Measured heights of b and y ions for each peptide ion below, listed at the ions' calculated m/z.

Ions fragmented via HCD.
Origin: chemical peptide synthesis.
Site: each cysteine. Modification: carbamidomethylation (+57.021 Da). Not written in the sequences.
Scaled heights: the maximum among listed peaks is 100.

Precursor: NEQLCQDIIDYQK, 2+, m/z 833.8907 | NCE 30
147.113; I=14 "y1"
244.093; I=41 "b2"
275.171; I=20 "y2"
372.151; I=100 "b3"
438.235; I=39 "y3"
485.235; I=27 "b4"
553.262; I=69 "y4"
591.777; I=7 "y9++"
645.266; I=7 "b5"
666.346; I=41 "y5"
712.348; I=4 "y11++"
773.325; I=3 "b6"
779.430; I=21 "y6"
888.352; I=8 "b7"
894.457; I=32 "y7"
1001.436; I=5 "b8"
1022.515; I=26 "y8"
1114.520; I=1 "b9"
1182.546; I=81 "y9"
1295.630; I=44 "y10"
1423.689; I=9 "y11"

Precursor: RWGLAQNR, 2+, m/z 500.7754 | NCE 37
175.119; I=99 "y1"
289.162; I=7 "y2"
292.669; I=5 "b5++"
343.188; I=6 "b2"
400.209; I=15 "b3"
413.720; I=4 "b7++"
417.220; I=6 "y3"
488.258; I=17 "y4"
513.293; I=47 "b4"
584.330; I=62 "b5"
601.342; I=21 "y5"
658.363; I=78 "y6"
712.389; I=40 "b6"
826.432; I=30 "b7"
844.442; I=100 "y7"

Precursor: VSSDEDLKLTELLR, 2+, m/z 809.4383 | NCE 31
175.119; I=22 "y1"
187.108; I=14 "b2"
288.203; I=7 "y2"
389.167; I=8 "b4"
401.287; I=16 "y3"
436.782; I=4 "y7++"
493.324; I=8 "y8++"
518.209; I=5 "b5"
530.330; I=13 "y4"
550.837; I=6 "y9++"
615.359; I=25 "y10++"
631.377; I=51 "y5"
633.236; I=21 "b6"
672.872; I=19 "y11++"
716.388; I=63 "y12++"
744.461; I=91 "y6"
746.320; I=9 "b7"
759.904; I=100 "y13++"
872.556; I=66 "y7"
874.415; I=5 "b8"
985.640; I=41 "y8"
987.499; I=11 "b9"
1088.547; I=2 "b10"
1100.667; I=30 "y9"
1217.590; I=3 "b11"
1229.710; I=13 "y10"
1330.674; I=2 "b12"
1344.737; I=9 "y11"
1431.769; I=13 "y12"
1443.758; I=2 "b13"
1518.801; I=5 "y13"

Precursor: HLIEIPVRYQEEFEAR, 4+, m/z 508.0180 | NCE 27
175.119; I=2 "y1"
246.156; I=12 "y2"
251.150; I=15 "b2"
261.637; I=3 "y4++"
364.234; I=8 "b3"
375.199; I=13 "y3"
475.237; I=33 "y11+++"
479.795; I=1 "b8++"
493.277; I=63 "b4"
522.267; I=28 "y4"
561.327; I=1 "b9++"
606.361; I=18 "b5"
614.291; I=4 "y9++"
625.356; I=9 "b10++"
651.310; I=9 "y5"
663.826; I=12 "y10++"
689.878; I=16 "b11++"
712.352; I=100 "y11++"
754.399; I=9 "b12++"
780.352; I=3 "y6"

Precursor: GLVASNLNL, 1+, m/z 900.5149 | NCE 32
171.113; I=45 "b2"
246.145; I=35 "y2"
270.181; I=100 "b3"
341.218; I=56 "b4"
359.229; I=15 "y3"
428.250; I=17 "b5"
542.293; I=24 "b6"
655.377; I=63 "b7"

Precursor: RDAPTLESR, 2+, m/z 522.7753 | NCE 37
175.119; I=38 "y1"
262.151; I=100 "y2"
272.135; I=26 "b2"
343.172; I=9 "b3"
351.693; I=4 "y6++"
391.194; I=3 "y3"
504.278; I=4 "y4"
541.273; I=18 "b5"
605.325; I=4 "y5"
654.357; I=20 "b6"
702.378; I=20 "y6"
773.415; I=35 "y7"
783.400; I=44 "b7"
870.432; I=7 "b8"
888.442; I=19 "y8"

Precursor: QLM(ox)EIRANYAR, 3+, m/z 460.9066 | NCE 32
175.119; I=16 "y1"
242.150; I=2 "b2"
246.156; I=5 "y2"
375.704; I=41 "y6++"
409.219; I=8 "y3"
432.246; I=100 "y7++"
496.767; I=73 "y8++"
523.262; I=6 "y4"
570.285; I=39 "y9++"
594.299; I=12 "y5"
626.827; I=7 "y10++"

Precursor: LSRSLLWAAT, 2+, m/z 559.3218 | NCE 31
120.066; I=35 "y1"
191.103; I=30 "y2"
201.123; I=3 "b2"
262.140; I=3 "y3"
357.224; I=4 "b3"
428.756; I=14 "b7++"
444.257; I=3 "b4"
448.219; I=2 "y4"
464.274; I=30 "b8++"
499.793; I=9 "b9++"
557.341; I=13 "b5"
670.425; I=64 "b6"
856.504; I=71 "b7"
927.541; I=100 "b8"
998.578; I=20 "b9"